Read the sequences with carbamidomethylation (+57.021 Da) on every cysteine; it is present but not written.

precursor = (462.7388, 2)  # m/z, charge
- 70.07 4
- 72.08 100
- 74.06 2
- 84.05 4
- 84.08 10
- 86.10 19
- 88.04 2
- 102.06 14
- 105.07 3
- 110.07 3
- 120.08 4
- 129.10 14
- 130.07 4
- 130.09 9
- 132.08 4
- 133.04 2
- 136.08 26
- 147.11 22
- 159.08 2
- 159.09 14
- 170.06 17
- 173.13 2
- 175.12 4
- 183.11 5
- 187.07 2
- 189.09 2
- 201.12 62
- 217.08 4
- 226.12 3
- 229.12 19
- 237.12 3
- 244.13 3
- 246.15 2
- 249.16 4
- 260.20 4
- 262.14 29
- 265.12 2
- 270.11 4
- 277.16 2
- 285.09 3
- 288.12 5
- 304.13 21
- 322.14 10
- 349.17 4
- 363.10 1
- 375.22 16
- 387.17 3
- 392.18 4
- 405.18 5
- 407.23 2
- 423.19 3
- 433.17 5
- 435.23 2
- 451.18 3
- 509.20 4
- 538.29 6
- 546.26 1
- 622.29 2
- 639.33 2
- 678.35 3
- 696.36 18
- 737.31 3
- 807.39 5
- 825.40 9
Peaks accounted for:
  72.08 imm(V)
  74.06 imm(T)
  84.05 imm(E-H2O)
  84.08 imm(K-NH3)
  86.10 imm(L/I)
  88.04 imm(D)
  102.06 imm(E)
  129.10 y1-H2O+
  130.09 y1-NH3+
  136.08 imm(Y)
  147.11 y1+
  159.08 internal GT
  187.07 internal EG
  201.12 a2+
  229.12 b2+
  237.12 internal TY-CO
  244.13 y2-H2O+
  249.16 internal YI-CO
  262.14 y2+
  265.12 internal TY
  270.11 internal EGT-H2O
  277.16 internal YI
  288.12 internal EGT
  304.13 internal GTY-H2O
  322.14 internal GTY
  375.22 y3+
  392.18 internal YID
  435.23 internal GTYI
  451.18 internal EGTY
  538.29 y4+
  639.33 y5+
  678.35 y6-H2O+
  696.36 y6+
  807.39 y7-H2O+
  825.40 y7+
Possible sequences:
1. VEGTYIDK, firm
Elemental formula: C41H65N9O15
Monoisotopic mass: 923.4600 Da
Precursor mass error: +3.3 ppm
Share of listed intensity explained: 80%
Bonds covered: 7 of 7
From protein: Small ribosomal subunit protein uS17 (rps-11, Q20206)
Species: Caenorhabditis elegans
Measured neutral mass: 923.463 Da
Cleavage: one end was not made by the enzyme
Residues the ladder does not order: none

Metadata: Organisms in this study: Caenorhabditis elegans and Homo sapiens. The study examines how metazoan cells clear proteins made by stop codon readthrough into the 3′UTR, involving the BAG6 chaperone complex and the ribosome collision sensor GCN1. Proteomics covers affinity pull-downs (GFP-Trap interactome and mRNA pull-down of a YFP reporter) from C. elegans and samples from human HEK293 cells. The digesting enzyme was trypsin. Mass spectrometer: Q Exactive HF. Fragmentation method: HCD.